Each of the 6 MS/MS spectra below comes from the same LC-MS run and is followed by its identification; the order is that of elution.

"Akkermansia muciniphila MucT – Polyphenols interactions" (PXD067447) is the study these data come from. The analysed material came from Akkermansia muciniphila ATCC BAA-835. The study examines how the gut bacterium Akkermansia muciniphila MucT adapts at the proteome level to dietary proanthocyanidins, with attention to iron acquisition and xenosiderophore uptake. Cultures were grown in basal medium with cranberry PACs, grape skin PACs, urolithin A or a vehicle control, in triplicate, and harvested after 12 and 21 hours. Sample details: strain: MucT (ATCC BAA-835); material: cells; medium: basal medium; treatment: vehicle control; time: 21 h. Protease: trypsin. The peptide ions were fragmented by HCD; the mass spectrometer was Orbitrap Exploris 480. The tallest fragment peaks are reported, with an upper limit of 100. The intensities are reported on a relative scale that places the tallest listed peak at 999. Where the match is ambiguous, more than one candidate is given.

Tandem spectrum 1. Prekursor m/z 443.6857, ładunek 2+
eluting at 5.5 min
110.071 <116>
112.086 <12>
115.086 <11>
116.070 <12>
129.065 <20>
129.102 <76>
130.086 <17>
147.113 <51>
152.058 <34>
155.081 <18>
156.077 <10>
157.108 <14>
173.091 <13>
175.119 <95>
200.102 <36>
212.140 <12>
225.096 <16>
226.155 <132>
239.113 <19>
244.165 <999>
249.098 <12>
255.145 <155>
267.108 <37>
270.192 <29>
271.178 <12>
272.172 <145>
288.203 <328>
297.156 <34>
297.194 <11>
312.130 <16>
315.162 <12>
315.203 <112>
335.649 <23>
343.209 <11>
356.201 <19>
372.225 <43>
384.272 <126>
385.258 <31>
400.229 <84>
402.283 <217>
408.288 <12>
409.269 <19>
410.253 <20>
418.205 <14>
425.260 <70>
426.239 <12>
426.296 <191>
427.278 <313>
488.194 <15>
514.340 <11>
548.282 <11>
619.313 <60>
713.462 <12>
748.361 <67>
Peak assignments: 175.119 is y(1) +R, 418.205 is y(4) +GGE, 335.649 is y(6) 2+ +HD, 157.108 is y(1)-H2O, 110.071 is immonium H, 112.086 is immonium R-NH3
Candidate peptides:
1) SEHDGGER (0.90)

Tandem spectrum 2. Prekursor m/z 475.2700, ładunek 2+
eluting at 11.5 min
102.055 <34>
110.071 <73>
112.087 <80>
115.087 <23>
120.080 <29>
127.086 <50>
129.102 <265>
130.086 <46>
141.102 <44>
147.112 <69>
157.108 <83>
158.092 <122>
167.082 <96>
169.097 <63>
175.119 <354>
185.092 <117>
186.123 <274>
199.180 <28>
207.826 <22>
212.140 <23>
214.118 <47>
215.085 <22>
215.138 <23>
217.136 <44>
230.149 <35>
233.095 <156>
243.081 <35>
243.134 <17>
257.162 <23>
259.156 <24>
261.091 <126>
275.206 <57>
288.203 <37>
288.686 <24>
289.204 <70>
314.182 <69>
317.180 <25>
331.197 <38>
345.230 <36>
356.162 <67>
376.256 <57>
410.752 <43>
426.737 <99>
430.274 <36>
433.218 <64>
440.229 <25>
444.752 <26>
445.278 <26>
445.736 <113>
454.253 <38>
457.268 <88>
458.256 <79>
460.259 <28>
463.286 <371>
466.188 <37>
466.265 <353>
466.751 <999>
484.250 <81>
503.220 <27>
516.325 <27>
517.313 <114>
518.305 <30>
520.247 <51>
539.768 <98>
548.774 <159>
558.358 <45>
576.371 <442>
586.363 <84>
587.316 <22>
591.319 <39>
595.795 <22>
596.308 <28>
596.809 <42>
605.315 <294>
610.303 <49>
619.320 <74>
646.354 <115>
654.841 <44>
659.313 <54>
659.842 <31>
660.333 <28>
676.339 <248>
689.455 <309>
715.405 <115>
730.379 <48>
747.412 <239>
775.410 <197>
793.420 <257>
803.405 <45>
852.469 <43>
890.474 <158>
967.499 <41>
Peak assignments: 175.119 is y(1) +R, 430.274 is y(4) +VGV, 517.313 is y(5) +S, 259.156 is y(5) 2+, 646.354 is y(6) +E, 793.420 is y(7) +F, 433.218 is b(3) +RFE, 520.247 is b(4) +S, 619.320 is b(5) +V, 676.339 is b(6) +G, 775.410 is b(7) +V, 157.108 is y(1)-H2O, 158.092 is y(1)-NH3, 257.162 is y(2)-NH3, 314.182 is y(3)-NH3, 503.220 is b(4)-NH3, 659.313 is b(6)-NH3, 747.412 is a(7), 466.265 is precursor-H2O 2+, 466.751 is precursor-NH3 2+, 102.055 is immonium E, 112.087 is immonium R-NH3, 120.080 is immonium F
Candidate peptides:
1) RFESVGVR (0.90)
Likely co-fragmented peptide: NVLEDHEVRPSK (3+, m/z 474.92): 147.112 is y(1), 214.118 is b(2), 331.197 is y(3), 586.363 is y(5), 715.405 is y(6), 852.469 is y(7), 967.499 is y(8)

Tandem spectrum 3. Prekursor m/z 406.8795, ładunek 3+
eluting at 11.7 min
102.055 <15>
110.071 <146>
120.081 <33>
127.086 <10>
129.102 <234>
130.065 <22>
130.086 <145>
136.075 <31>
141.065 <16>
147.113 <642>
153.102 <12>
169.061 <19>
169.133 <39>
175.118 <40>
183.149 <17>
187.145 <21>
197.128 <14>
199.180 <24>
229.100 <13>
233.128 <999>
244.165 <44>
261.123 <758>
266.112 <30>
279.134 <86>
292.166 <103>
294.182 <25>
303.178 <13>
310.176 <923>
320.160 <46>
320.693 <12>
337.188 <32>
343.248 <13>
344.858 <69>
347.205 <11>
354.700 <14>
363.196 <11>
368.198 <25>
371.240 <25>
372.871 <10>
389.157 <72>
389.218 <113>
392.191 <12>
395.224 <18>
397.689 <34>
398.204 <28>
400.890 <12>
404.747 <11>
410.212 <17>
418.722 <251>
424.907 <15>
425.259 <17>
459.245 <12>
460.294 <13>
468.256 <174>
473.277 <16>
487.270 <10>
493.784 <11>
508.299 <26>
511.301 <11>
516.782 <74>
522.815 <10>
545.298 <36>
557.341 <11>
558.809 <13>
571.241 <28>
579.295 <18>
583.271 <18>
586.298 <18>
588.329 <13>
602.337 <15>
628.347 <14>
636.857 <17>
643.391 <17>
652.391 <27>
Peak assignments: 175.118 is y(1) +R, 368.198 is y(5) 2+, 418.722 is y(6) 2+ +T, 468.256 is y(7) 2+ +V, 516.782 is y(8) 2+ +P, 344.858 is y(8) 3+, 545.298 is y(9) 2+ +G, 410.212 is y(6)-NH3 2+, 169.061 is b(2)-H2O, 266.112 is b(3)-H2O, 102.055 is a(1), 120.081 is immonium F
Candidate peptides:
1) EGPVTREQFR (0.90)

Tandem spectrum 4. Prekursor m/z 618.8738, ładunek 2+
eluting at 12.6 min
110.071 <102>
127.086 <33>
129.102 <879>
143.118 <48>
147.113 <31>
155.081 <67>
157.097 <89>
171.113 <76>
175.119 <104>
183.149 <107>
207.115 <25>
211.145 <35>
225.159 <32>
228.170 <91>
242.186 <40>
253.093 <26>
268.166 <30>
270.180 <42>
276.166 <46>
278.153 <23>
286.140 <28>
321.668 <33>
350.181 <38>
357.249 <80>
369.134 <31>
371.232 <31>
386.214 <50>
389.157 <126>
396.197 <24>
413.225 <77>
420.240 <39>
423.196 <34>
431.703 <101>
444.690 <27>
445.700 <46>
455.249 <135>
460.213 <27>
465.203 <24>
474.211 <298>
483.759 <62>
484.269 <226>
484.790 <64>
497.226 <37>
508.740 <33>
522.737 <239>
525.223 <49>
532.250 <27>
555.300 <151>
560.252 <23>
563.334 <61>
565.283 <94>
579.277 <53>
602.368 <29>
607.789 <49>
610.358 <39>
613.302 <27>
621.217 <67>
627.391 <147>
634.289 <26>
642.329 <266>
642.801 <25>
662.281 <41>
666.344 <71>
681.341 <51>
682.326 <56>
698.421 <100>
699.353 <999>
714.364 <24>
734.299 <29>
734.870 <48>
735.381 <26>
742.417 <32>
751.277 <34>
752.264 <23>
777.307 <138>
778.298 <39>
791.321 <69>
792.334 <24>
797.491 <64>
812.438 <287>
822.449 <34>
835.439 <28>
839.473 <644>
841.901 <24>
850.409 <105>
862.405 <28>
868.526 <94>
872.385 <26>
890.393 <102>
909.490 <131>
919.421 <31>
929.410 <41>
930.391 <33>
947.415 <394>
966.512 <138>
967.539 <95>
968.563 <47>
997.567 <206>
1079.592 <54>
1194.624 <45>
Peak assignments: 175.119 is y(1) +R, 386.214 is y(4) +PGG, 627.391 is y(6) +KL, 742.417 is y(7) +D, 839.473 is y(8) +P, 420.240 is y(8) 2+, 171.113 is b(2) +GL, 270.180 is b(3) +V, 610.358 is b(6) +KPD, 822.449 is y(8)-NH3, 143.118 is a(2), 242.186 is a(3)
Candidate peptides:
1) GLVKPDKLPGGR (0.90)
Likely co-fragmented peptide: GVCQHHDLGPLGSAAHTR (3+, m/z 619.30): 157.097 is b(2), 276.166 is y(2), 413.225 is y(3), 525.223 is b(5), 555.300 is y(5), 642.329 is y(6), 662.281 is b(6), 699.353 is y(7), 777.307 is b(7), 812.438 is y(8), 890.393 is b(8), 909.490 is y(9), 947.415 is b(9), 966.512 is y(10), 1079.592 is y(11), 1194.624 is y(12)

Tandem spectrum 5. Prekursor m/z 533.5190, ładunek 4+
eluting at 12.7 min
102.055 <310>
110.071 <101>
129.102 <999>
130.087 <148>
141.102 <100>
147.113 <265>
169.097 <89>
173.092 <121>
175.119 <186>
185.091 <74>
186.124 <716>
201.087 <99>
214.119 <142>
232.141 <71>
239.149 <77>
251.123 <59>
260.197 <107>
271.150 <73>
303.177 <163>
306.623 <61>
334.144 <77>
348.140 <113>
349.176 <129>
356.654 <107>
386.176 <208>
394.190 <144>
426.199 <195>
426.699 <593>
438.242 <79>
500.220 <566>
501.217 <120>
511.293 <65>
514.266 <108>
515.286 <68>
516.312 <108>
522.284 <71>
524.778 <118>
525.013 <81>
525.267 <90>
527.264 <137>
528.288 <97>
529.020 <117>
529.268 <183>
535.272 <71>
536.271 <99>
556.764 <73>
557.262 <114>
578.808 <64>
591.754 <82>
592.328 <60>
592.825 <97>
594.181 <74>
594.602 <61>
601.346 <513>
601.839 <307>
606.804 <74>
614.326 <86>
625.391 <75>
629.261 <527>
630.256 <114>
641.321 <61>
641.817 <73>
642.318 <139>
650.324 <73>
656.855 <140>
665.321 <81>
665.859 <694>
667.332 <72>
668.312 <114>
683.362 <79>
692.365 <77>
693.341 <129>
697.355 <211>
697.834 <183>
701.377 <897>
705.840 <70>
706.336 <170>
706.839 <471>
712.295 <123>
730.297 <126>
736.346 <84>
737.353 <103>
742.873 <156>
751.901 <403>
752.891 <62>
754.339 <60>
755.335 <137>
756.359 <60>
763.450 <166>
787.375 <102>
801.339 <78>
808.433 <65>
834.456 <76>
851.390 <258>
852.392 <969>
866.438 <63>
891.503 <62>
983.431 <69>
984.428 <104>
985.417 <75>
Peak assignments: 147.113 is y(1) +K, 260.197 is y(2) +I, 665.859 is y(11) 2+, 701.377 is y(12) 2+ +A, 751.901 is y(13) 2+ +T, 271.150 is b(2) +RN, 386.176 is b(3) +D, 500.220 is b(4) +N, 629.261 is b(5) +E, 801.339 is b(7) +TA, 129.102 is y(1)-H2O, 130.087 is y(1)-NH3, 592.328 is y(10)-H2O 2+, 592.825 is y(10)-NH3 2+, 656.855 is y(11)-H2O 2+, 692.365 is y(12)-H2O 2+, 306.623 is b(5)-NH3 2+, 712.295 is b(6)-H2O, 356.654 is b(6)-H2O 2+, 529.020 is precursor-H2O 4+, 529.268 is precursor-NH3 4+, 102.055 is immonium E
Candidate peptides:
1) RNDNETAEGTERKPSWIK (0.99)

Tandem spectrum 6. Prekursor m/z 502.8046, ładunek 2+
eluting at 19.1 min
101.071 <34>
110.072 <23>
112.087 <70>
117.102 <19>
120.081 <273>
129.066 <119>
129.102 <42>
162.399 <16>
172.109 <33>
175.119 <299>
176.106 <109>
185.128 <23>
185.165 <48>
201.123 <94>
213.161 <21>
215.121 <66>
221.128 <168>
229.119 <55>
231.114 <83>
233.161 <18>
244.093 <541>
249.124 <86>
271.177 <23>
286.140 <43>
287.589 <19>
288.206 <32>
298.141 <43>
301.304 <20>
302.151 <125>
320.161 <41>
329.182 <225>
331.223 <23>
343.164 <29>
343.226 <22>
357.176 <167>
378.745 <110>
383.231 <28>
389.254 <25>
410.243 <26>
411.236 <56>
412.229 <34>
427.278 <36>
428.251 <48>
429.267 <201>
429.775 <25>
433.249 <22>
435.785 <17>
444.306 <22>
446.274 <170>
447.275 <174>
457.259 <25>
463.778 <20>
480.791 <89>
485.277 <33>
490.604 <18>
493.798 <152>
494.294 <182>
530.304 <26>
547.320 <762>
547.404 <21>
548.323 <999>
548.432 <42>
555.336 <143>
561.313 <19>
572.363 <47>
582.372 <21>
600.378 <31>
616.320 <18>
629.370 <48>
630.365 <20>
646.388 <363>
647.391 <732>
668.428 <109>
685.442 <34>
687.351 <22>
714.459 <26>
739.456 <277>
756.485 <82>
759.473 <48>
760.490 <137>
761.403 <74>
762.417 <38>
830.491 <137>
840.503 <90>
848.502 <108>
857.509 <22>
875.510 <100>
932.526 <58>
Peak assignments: 175.119 is y(1) +R, 331.223 is y(2) +R, 444.306 is y(3) +L, 572.363 is y(4) +Q, 685.442 is y(5) +L, 343.226 is y(5) 2+, 756.485 is y(6) +A, 378.745 is y(6) 2+, 429.267 is y(7) 2+ +T, 249.124 is b(2) +FT, 320.161 is b(3) +A, 433.249 is b(4) +L, 561.313 is b(5) +Q, 830.491 is b(7) +LR, 427.278 is y(3)-NH3, 555.336 is y(4)-NH3, 668.428 is y(5)-NH3, 739.456 is y(6)-NH3, 840.503 is y(7)-NH3, 231.114 is b(2)-H2O, 302.151 is b(3)-H2O, 221.128 is a(2), 493.798 is precursor-H2O 2+, 494.294 is precursor-NH3 2+, 101.071 is immonium Q, 112.087 is immonium R-NH3, 120.081 is immonium F
Candidate peptides:
1) FTALQLRR (0.99)
Likely co-fragmented peptide: AGDLVTGTIR (2+, m/z 501.78): 129.066 is b(2), 244.093 is b(3), 288.206 is y(2), 357.176 is b(4), 389.254 is y(3), 446.274 is y(4), 547.320 is y(5), 646.388 is y(6), 759.473 is y(7)